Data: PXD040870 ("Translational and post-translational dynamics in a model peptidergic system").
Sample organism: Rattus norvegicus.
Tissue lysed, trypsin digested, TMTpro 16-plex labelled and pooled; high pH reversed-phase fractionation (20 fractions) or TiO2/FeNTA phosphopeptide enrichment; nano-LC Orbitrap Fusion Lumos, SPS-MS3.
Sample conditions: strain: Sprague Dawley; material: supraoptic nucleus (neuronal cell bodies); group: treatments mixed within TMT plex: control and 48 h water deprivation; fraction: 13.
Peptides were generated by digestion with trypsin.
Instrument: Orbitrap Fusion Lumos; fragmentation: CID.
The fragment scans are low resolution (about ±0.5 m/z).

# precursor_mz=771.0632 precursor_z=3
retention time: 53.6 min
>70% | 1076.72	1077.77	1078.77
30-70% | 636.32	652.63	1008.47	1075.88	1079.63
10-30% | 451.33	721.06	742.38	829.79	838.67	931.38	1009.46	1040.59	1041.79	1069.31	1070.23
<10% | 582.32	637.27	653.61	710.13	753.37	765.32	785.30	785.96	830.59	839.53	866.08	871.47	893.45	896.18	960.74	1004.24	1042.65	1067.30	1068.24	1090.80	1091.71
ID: (tmtpro)-SEDQEDK(tmtpro)EC(cam)MK(tmtpro)
Confidence: 0.99
Also possible: none found
Mods: a TMTpro tag on the N-terminus, a TMTpro tag on K7, carbamidomethylation on C9 and a TMTpro tag on K11
Chemical formula: C77[13C]21H162N18[15N]6O34S2
Explained intensity: 35%
Backbone bonds with an ion: 9 of 10
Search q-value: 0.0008
Source protein: Son of sevenless homolog 1 (Drosophila) (Sos1, A6H9Q3)
Protein's organism: Rattus norvegicus
Precursor neutral mass: 2310.168 Da
Order not shown by the fragments: Q4-E5
Assignments:
451.33	y1
582.32	y2
742.38	y3
871.47	y4
652.63	y5 2+
710.13	y6 2+
838.67	y8 2+
896.18	y9 2+
960.74	y10 2+
636.32	b3
893.45	b5
1008.47	b6
721.06	b7 2+
785.30	b8 2+
931.38	b10 2+
637.27	b3 13C
1009.46	b6 13C